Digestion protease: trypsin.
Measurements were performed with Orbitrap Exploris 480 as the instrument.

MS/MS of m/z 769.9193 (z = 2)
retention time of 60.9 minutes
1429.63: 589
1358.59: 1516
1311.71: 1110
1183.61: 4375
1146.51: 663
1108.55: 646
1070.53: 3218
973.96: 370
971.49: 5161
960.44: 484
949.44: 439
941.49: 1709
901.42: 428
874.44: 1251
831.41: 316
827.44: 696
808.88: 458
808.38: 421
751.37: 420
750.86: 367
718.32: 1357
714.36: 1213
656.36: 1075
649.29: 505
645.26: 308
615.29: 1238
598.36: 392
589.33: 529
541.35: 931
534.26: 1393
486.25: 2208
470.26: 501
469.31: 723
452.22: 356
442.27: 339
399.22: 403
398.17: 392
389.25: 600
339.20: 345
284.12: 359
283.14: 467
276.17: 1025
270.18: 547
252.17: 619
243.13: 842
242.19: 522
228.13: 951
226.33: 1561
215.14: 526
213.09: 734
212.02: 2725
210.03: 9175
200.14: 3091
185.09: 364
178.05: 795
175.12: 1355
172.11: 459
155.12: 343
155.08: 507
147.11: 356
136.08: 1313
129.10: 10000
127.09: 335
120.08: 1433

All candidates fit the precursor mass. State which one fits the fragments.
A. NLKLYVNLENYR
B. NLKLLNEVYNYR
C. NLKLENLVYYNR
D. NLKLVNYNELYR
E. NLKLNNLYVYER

C

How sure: very high, 99%
Interpreted peaks: 136.08 -> Imm-Y | 175.12 -> y1 | 200.14 -> a2 | 228.13 -> b2 | 339.20 -> b3-NH3 | 452.22 -> y3 | 469.31 -> b4 | 470.26 -> int(LENL) | 598.36 -> b5 | 615.29 -> y4 | 656.36 -> y10++ | 714.36 -> y5 | 827.44 -> y6 | 941.49 -> y7 | 1070.53 -> y8 | 1183.61 -> y9 | 1311.71 -> y10